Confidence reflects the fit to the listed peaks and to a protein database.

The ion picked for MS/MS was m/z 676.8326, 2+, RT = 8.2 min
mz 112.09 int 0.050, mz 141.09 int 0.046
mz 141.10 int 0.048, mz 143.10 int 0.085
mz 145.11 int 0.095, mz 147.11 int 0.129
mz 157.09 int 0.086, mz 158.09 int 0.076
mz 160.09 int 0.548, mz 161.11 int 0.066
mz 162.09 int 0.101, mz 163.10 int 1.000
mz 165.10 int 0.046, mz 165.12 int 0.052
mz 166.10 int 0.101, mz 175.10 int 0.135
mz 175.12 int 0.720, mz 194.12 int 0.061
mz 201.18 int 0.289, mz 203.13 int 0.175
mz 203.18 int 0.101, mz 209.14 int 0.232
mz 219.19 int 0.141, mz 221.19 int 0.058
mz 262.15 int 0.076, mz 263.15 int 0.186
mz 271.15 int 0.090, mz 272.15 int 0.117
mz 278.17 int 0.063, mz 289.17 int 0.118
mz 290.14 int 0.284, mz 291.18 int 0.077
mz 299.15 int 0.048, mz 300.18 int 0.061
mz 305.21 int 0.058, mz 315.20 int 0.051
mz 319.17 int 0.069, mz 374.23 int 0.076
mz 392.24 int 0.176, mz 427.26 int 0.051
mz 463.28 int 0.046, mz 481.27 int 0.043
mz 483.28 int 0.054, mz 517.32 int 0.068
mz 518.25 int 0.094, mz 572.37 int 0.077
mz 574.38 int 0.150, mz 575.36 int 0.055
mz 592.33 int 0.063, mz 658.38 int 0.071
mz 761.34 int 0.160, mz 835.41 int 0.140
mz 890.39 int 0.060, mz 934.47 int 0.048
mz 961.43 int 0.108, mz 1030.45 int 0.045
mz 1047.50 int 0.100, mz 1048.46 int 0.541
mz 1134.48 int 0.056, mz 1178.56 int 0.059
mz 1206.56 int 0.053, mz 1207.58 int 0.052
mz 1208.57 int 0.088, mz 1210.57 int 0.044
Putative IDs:
* [iTRAQ8plex]-SAEGGEVEDR 0.99
Theoretical neutral mass: 1351.6522 Da; Mass error: -1.2 ppm; Explained intensity: 26%; Bonds covered: 7 of 9; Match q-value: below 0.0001; From protein: Calcium-transporting ATPase (A0A3Q1EGS4); Position in protein: 340-349; Taxon: Acanthochromis polyacanthus; Neutral mass: 1351.651 Da; Order taken from the database: G4-E6
Matched peaks:
- 175.12: y1
- 290.14: y2
- 518.25: y4
- 761.34: y7
- 890.39: y8
- 961.43: y9
- 392.24: b1
- 463.28: b2
- 592.33: b3
- 835.41: b6
- 934.47: b7
- 1178.56: b9
- 158.09: y1-NH3
- 112.09: imm R-NH3
- 305.21: tag ion

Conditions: Taxon: Acanthochromis polyacanthus. Proteins were digested with trypsin. The data come from Q Exactive HF.